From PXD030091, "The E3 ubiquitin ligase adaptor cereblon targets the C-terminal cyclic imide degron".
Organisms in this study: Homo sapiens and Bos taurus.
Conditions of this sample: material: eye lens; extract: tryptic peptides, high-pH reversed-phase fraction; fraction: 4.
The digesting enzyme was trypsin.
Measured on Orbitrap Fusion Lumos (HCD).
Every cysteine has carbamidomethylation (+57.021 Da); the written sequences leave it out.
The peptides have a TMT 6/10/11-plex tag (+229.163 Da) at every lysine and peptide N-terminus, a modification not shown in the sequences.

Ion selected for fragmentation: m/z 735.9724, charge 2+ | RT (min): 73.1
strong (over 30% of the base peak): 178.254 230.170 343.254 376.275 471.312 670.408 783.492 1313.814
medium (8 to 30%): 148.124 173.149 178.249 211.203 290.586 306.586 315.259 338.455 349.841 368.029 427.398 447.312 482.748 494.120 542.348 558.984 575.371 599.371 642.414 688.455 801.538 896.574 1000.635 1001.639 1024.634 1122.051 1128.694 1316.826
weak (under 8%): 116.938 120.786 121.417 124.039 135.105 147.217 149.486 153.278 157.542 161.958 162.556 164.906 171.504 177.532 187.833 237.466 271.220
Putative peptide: LQAGALLQAK, 0.99
Modified residues: only the fixed ones; Formula: C61[13C]8H121N15[15N]2O17; Mass error: -2.2 ppm; Share of listed intensity explained: 62%; Protein match: Phakinin (BFSP2, Q28177); Taxon: Bos taurus; Residues the ladder does not order: none
Marked peaks: 230.17 [tag ion], 315.26 [a(1)], 343.25 [b(1)], 376.28 [y(1)], 447.31 [y(2)], 471.31 [b(2)], 542.35 [b(3)], 575.37 [y(3)], 599.37 [b(4)], 642.41 [a(5)], 670.41 [b(5)], 688.46 [y(4)], 783.49 [b(6)], 801.54 [y(5)], 896.57 [b(7)], 1000.64 [y(8)], 1001.64 [y(8) isotope], 1024.63 [b(8)], 1128.69 [y(9)]